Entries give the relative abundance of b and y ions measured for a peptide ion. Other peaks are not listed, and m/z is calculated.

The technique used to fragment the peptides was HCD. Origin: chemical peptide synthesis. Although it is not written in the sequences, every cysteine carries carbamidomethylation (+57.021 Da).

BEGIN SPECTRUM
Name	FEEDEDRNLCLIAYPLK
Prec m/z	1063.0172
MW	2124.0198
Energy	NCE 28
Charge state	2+
147.1128 11 (y1)
260.1969 2 (y2)
277.1183 2 (b2)
357.2496 100 (y3)
520.3130 31 (y4)
591.3501 25 (y5)
654.7617 7 (b10++)
680.8921 16 (y11++)
704.4341 5 (y6)
711.3037 20 (b11++)
738.4056 5 (y12++)
765.2574 2 (b6)
767.8458 9 (b12++)
802.9269 21 (y13++)
803.3643 12 (b13++)
860.4404 7 (y14++)
884.8960 1 (b14++)
924.9617 13 (y15++)
933.4224 2 (b15++)
977.5488 2 (y8)
1090.6329 1 (y9)
1148.4855 4 (b9)
1308.5161 4 (b10)
1360.7770 3 (y11)
1421.6002 9 (b11)
1534.6842 13 (b12)
1605.7213 16 (b13)
1768.7847 20 (b14)
END SPECTRUM

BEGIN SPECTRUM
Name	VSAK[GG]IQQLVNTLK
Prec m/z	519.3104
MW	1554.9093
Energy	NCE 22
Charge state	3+
147.1128 4 (y1)
187.1077 31 (b2)
258.1448 1 (b3)
260.1969 2 (y2)
287.6816 4 (y5++)
307.1870 5 (b5++)
344.2236 6 (y6++)
361.2445 4 (y3)
371.2163 36 (b6++)
408.2529 7 (y7++)
435.2456 37 (b7++)
472.2822 15 (y8++)
475.2875 25 (y4)
491.7876 23 (b8++)
500.2827 16 (b4)
528.8242 6 (y9++)
541.3218 3 (b9++)
574.3559 83 (y5)
613.3668 25 (b5)
648.8671 2 (b11++)
649.8932 18 (y10++)
685.4117 89 (y11++)
687.4399 65 (y6)
728.9277 100 (y12++)
741.4254 15 (b6)
815.4985 67 (y7)
869.4839 14 (b7)
943.5571 11 (y8)
982.5680 4 (b8)
1056.6411 6 (y9)
END SPECTRUM

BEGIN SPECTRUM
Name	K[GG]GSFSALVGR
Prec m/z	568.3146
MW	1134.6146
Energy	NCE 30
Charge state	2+
175.1190 13 (y1)
232.1404 58 (y2)
300.1666 39 (b2)
331.2088 33 (y3)
387.1987 26 (b3)
444.2929 24 (y4)
515.3300 31 (y5)
534.2671 12 (b4)
602.3621 69 (y6)
621.2991 6 (b5)
692.3362 8 (b6)
749.4304 61 (y7)
805.4203 13 (b7)
836.4625 92 (y8)
893.4839 100 (y9)
904.4887 13 (b8)
END SPECTRUM

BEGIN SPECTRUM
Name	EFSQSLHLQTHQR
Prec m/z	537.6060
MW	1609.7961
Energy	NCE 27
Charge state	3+
175.1190 2 (y1)
220.6219 3 (y3++)
271.1457 1 (y4++)
277.1183 4 (b2)
303.1775 4 (y2)
391.7170 6 (y6++)
440.2365 5 (y3)
460.2465 23 (y7++)
516.7885 19 (y8++)
541.2841 10 (y4)
560.3045 69 (y9++)
624.3338 18 (y10++)
667.8499 100 (y11++)
669.3427 8 (y5)
741.3840 7 (y12++)
782.4268 9 (y6)
919.4857 2 (y7)
END SPECTRUM

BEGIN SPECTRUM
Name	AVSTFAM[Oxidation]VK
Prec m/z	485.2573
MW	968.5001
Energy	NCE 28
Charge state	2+
147.1128 2 (y1)
171.1128 36 (b2)
246.1812 2 (y2)
258.1448 4 (b3)
306.1647 2 (y5++)
356.6885 1 (y6++)
393.2166 5 (y3)
400.2046 1 (y7++)
464.2537 15 (y4)
611.3221 27 (y5)
712.3698 15 (y6)
799.4019 100 (y7)
END SPECTRUM

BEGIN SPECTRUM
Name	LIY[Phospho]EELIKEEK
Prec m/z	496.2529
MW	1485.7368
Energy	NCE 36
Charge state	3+
147.1128 45 (y1)
227.1754 18 (b2)
267.1501 4 (y4++)
276.1554 42 (y2)
323.6921 3 (y5++)
380.2342 2 (y6++)
405.1980 46 (y3)
444.7555 4 (y7++)
470.2051 27 (b3)
509.2768 8 (y8++)
533.2930 100 (y4)
599.2477 25 (b4)
630.7916 38 (y9++)
646.3770 66 (y5)
687.3336 21 (y10++)
728.2902 47 (b5)
759.4611 37 (y6)
841.3743 7 (b6)
888.5037 28 (y7)
1017.5463 23 (y8)
1260.5759 13 (y9)
END SPECTRUM

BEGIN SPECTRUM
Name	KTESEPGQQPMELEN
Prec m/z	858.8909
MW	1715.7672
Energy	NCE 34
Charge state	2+
133.0608 41 (y1)
262.1034 20 (y2)
359.1925 11 (b3)
375.1874 10 (y3)
429.2036 10 (b8++)
446.2245 10 (b4)
493.2329 16 (b9++)
504.2300 8 (y4)
541.7593 22 (b10++)
575.2672 78 (b5)
672.3199 9 (b6)
728.3428 11 (b13++)
729.3414 8 (b7)
732.3232 49 (y6)
857.4000 34 (b8)
860.3818 8 (y7)
985.4585 100 (b9)
1142.5146 18 (y10)
1213.5518 11 (b11)
1342.5944 14 (b12)
END SPECTRUM

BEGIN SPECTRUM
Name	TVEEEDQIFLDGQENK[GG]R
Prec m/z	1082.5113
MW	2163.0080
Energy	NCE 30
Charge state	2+
175.1190 10 (y1)
201.1234 18 (b2)
330.1660 12 (b3)
417.2568 6 (y2)
459.2086 12 (b4)
531.2997 13 (y3)
588.2512 9 (b5)
660.3423 13 (y4)
703.2781 11 (b6)
788.4009 8 (y5)
831.3367 16 (b7)
845.4224 77 (y6)
853.4106 1 (y13++)
917.9319 2 (y14++)
944.4207 15 (b8)
960.4493 61 (y7)
982.4532 2 (y15++)
1073.5334 52 (y8)
1091.4891 3 (b9)
1204.5732 4 (b10)
1220.6018 100 (y9)
1333.6859 24 (y10)
1461.7445 7 (y11)
1576.7714 9 (y12)
1705.8140 3 (y13)
1834.8566 1 (y14)
END SPECTRUM